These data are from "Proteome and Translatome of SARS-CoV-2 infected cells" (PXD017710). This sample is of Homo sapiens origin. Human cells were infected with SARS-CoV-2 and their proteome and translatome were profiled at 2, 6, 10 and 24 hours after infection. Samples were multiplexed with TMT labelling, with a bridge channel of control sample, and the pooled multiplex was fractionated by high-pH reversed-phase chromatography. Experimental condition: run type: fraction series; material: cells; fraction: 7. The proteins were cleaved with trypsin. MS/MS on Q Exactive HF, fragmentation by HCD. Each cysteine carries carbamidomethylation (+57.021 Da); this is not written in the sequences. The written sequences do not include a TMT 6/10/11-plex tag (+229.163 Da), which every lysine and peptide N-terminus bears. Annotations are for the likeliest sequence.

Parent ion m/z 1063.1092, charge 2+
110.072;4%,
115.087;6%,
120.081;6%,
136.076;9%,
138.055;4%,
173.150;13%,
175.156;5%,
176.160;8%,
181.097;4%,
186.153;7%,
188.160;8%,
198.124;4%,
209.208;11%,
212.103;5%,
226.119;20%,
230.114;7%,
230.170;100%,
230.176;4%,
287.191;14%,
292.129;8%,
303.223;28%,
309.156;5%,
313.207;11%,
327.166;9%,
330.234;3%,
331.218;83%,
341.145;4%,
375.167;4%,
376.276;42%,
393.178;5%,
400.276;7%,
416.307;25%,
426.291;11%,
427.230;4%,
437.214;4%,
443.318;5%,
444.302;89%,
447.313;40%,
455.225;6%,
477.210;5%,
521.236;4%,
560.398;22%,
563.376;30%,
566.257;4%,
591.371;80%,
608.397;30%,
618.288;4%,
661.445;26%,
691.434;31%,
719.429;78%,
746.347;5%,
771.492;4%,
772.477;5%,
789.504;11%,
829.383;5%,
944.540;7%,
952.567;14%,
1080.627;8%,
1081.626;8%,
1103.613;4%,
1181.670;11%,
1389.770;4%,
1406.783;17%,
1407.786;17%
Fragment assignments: 376.276 y1 +K | 447.313 y2 +A | 560.398 y3 +L | 661.445 y4 +T | 789.504 y5 +Q | 952.567 y6 +Y | 1080.627 y8 +GA | 1181.670 y9 +T | 1406.783 y11 +PQ | 331.218 b1 +T | 444.302 b2 +L | 591.371 b3 +F | 719.429 b4 +Q | 944.540 b6 +PQ | 771.492 y5-H2O | 772.477 y5-NH3 | 1389.770 y11-NH3 | 426.291 b2-H2O | 303.223 a1 | 416.307 a2 | 563.376 a3 | 691.434 a4 | 198.124 internal QP-CO | 212.103 internal QT-H2O | 226.119 internal QP | 230.114 internal QT | 292.129 internal YQ | 309.156 internal PQT-H2O | 327.166 internal PQT | 375.167 internal YQT-H2O | 393.178 internal YQT | 455.225 internal QPQT | 618.288 internal PQTGAY | 120.081 imm F | 136.076 imm Y | 230.170 cleaved tag | 1081.626 y8 iso1 | 1407.786 y11 iso1
ID: TLFQPQTGAYQTLAK (confidence 0.99)
Calculated mass: 2124.1985 Da | Intensity explained: 83% | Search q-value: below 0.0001 | Source protein: Protein transport protein Sec24C (SEC24C, P53992) | Residues: 671-685 | Taxon: Homo sapiens | Observed mass: 2124.204 Da